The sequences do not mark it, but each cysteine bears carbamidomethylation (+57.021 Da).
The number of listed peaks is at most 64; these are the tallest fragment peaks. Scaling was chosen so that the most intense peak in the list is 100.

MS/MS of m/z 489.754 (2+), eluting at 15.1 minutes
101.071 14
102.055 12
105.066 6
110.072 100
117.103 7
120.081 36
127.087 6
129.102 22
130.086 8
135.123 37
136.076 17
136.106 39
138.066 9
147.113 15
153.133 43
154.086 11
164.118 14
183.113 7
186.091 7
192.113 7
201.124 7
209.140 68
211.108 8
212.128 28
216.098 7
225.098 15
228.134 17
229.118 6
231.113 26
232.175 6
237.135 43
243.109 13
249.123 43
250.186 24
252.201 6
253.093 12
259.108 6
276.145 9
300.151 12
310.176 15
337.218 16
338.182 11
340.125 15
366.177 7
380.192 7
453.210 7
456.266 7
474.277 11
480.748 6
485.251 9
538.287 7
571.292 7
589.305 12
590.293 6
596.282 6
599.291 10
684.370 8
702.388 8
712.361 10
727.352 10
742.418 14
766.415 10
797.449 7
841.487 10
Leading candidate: EFIDHSPK(+6) - 99%
Elemental formula: C38[13C]6H65N11O14
Theoretical neutral mass: 977.4914 Da
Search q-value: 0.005
Source protein: NADH dehydrogenase [ubiquinone] 1 beta subcomplex subunit 5, mitochondrial (Ndufb5, Q9CQH3)
Position in protein: 177-184
Species: Mus musculus
Order not shown by the fragments: E1-F2
Fragment assignments:
101.071 14 ?
102.055 12 a1
105.066 6 ?
110.072 100 H immonium
117.103 7 ?
120.081 36 F immonium
127.087 6 ?
129.102 22 ?
130.086 8 ?
135.123 37 y1-H2O
136.076 17 ?
136.106 39 y1-NH3
138.066 9 ?
147.113 15 ?
153.133 43 y1
154.086 11 ?
164.118 14 ?
183.113 7 ?
186.091 7 ?
192.113 7 ?
201.124 7 ?
209.140 68 ?
211.108 8 ?
212.128 28 ?
216.098 7 ?
225.098 15 ?
228.134 17 ?
229.118 6 ?
231.113 26 ?
232.175 6 y2-H2O
237.135 43 ?
243.109 13 ?
249.123 43 a2
250.186 24 y2
252.201 6 ?
253.093 12 ?
259.108 6 b2-H2O
276.145 9 ?
300.151 12 ?
310.176 15 ?
337.218 16 y3
338.182 11 ?
340.125 15 int. DHS
366.177 7 int. IDH
380.192 7 ?
453.210 7 int. IDHS
456.266 7 y4-H2O
474.277 11 y4
480.748 6 parent-H2O(2+)
485.251 9 ?
538.287 7 ?
571.292 7 y5-H2O
589.305 12 y5
590.293 6 ?
596.282 6 ?
599.291 10 ?
684.370 8 ?
702.388 8 y6
712.361 10 ?
727.352 10 ?
742.418 14 ?
766.415 10 ?
797.449 7 ?
841.487 10 ?

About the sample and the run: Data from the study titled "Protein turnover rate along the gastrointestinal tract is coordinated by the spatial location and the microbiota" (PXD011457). Sample organism: Mus musculus. Conditions of this sample: treatment: germ-free. Digest: trypsin. Spectra were acquired by HCD fragmentation.